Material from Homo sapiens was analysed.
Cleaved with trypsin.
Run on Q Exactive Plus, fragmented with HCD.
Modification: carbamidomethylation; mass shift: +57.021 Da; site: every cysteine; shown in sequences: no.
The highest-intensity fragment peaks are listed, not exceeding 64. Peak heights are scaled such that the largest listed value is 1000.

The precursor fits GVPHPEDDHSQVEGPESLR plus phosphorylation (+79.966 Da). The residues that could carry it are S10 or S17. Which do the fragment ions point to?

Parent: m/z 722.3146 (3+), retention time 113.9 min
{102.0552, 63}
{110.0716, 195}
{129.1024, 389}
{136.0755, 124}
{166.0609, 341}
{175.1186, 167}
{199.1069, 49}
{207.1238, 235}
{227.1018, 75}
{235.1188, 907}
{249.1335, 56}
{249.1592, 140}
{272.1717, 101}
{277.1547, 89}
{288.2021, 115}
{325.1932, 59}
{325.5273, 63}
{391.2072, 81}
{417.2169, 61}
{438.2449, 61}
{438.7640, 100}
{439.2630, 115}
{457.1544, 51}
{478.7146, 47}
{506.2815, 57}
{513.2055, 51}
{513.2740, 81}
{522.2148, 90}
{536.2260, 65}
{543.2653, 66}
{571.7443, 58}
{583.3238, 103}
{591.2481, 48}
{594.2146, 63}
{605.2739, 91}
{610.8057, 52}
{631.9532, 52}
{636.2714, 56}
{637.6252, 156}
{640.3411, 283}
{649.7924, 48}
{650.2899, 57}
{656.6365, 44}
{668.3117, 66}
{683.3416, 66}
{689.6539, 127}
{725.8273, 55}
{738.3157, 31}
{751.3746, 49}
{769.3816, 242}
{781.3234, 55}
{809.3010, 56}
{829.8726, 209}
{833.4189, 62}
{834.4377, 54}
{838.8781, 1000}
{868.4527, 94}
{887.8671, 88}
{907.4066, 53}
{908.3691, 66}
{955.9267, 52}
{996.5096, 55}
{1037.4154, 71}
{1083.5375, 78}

The site is S17: GVPHPEDDHSQVEGPES[Phospho]LR. Looking at b10++ at 536.2260, b12++ at 649.7924 and y6+ at 738.3157, the match is with S17, not with S10.

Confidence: high
Labelled peaks: 175.1186 [y1+]; 288.2021 [y2+]; 738.3157 [y6+]; 887.8671 [y15++]; 391.2072 [b4+]; 536.2260 [b10++]; 649.7924 [b12++]; 583.3238 [y5-H3PO4+]; 640.3411 [y6-H3PO4+]; 769.3816 [y7-H3PO4+]; 868.4527 [y8-H3PO4+]; 996.5096 [y9-H3PO4+]; 1083.5375 [y10-H3PO4+]; 610.8057 [y11-H3PO4++]; 668.3117 [y12-H3PO4++]; 725.8273 [y13-H3PO4++]; 838.8781 [y15-H3PO4++]; 907.4066 [y16-H3PO4++]; 955.9267 [y17-H3PO4++]; 591.2481 [b11-H2O++]; 129.1024 [a2+]; 689.6539 [precursor-H3PO4+++]; 199.1069 [int. PE-CO]; 207.1238 [int. PH-CO]; 227.1018 [int. PE]; 235.1188 [int. PH]; 457.1544 [int. PEDD]; 594.2146 [int. PEDDH]; 102.0552 [imm(E)]; 110.0716 [imm(H)]; 650.2899 [b12++ isotope]